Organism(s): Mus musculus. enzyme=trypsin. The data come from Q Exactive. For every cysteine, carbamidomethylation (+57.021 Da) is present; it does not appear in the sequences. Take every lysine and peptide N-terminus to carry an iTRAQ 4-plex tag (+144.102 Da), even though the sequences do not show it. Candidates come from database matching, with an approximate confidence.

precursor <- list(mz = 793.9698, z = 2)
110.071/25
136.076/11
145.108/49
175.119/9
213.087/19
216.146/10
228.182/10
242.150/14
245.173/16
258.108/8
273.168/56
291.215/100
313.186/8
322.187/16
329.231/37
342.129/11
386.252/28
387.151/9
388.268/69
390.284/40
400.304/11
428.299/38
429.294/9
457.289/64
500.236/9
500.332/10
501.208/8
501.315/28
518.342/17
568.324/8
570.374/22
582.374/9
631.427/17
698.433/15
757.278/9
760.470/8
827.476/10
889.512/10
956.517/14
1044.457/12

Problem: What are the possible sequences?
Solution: QLALQEEIQVK
ID confidence: 0.99

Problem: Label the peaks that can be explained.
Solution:
291.22 → y1
390.28 → y2
518.34 → y3
631.43 → y4
760.47 → y5
889.51 → y6
273.17 → b1
386.25 → b2
457.29 → b3
570.37 → b4
698.43 → b5
827.48 → b6
956.52 → b7
500.33 → y3-H2O
501.32 → y3-NH3
245.17 → a1
429.29 → a3
242.15 → internal-LQ
258.11 → internal-QE
313.19 → internal-ALQ
387.15 → internal-QEE
500.24 → internal-LQEE
145.11 → intact tag

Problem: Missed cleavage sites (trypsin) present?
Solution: Missed sites: 0.